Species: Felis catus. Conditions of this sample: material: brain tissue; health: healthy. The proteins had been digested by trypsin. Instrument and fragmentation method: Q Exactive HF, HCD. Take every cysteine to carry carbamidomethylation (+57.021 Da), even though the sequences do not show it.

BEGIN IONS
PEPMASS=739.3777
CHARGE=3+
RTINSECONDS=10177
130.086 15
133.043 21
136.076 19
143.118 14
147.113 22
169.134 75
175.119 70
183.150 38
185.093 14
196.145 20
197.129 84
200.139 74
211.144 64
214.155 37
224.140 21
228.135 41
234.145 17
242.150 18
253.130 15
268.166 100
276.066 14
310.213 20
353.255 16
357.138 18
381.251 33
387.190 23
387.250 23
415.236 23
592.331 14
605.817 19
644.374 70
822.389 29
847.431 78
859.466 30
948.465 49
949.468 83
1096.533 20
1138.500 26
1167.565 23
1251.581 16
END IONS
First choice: LGDSGVQELCQGLSQPSATLR 60% / another sequence or form 40%
Fragment annotation: 133.04 -> imm(C(cam)), 143.12 -> a2, 175.12 -> y1, 644.37 -> y6, 859.47 -> y8
Probable co-eluting peptide: IPVAFPSGDASSLSK (2+), giving 147.11 -> y1, 211.14 -> b2, 234.15 -> y2, 310.21 -> b3, 381.25 -> b4, 592.33 -> y6, 948.47 -> y10